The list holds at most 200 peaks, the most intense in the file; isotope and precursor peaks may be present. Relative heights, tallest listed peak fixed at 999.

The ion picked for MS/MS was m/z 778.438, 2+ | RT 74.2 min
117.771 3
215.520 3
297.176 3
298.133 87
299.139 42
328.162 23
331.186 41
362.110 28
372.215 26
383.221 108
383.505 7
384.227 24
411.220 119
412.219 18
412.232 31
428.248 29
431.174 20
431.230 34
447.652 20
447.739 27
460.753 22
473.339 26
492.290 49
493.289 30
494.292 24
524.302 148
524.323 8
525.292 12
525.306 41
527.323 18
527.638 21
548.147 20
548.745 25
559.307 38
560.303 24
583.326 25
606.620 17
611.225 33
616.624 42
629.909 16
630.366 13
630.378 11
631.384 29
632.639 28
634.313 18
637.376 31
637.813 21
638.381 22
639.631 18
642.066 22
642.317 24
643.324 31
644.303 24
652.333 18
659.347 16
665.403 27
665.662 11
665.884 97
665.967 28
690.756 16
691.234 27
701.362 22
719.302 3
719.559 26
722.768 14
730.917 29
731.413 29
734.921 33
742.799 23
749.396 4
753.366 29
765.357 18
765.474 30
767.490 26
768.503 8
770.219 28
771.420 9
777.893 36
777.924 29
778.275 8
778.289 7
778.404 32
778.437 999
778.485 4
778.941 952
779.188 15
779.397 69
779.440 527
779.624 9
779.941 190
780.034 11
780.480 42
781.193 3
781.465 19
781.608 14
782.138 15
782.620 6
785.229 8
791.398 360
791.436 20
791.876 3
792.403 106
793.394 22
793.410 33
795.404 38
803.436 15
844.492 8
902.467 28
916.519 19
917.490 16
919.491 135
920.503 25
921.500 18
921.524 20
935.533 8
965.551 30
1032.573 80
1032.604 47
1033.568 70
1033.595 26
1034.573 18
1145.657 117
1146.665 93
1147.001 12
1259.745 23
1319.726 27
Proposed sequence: PEAIIIKPSDIFGR, fairly confident, 90%
Molecular formula: C72H118N18O20; Theoretical neutral mass: 1554.8770 Da; Explained intensity: 64%; Bonds covered: 6 of 13; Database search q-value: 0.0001; Observed mass: 1554.861 Da; Peptide ends: one end was not made by the enzyme
Fragment matches: 298.133 -> b3, 411.220 -> b4, 492.290 -> y4, 493.289 -> y4 13C, 524.302 -> b5, 525.306 -> b5 13C, 765.474 -> b7, 778.437 -> precursor++, 778.941 -> precursor++ 13C, 779.440 -> precursor++ 13C2, 779.941 -> precursor++ 13C3, 791.398 -> y7, 792.403 -> y7 13C, 793.410 -> y7 13C2, 902.467 -> y8-NH3, 919.491 -> y8, 1032.573 -> y9, 1033.568 -> y9 13C, 1034.573 -> y9 13C2, 1145.657 -> y10, 1146.665 -> y10 13C

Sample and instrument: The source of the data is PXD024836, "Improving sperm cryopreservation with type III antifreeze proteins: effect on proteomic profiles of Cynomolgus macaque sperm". The sample: organism: Macaca fascicularis; material: sperm. The digesting enzyme was trypsin. Instrument = timsTOF Pro.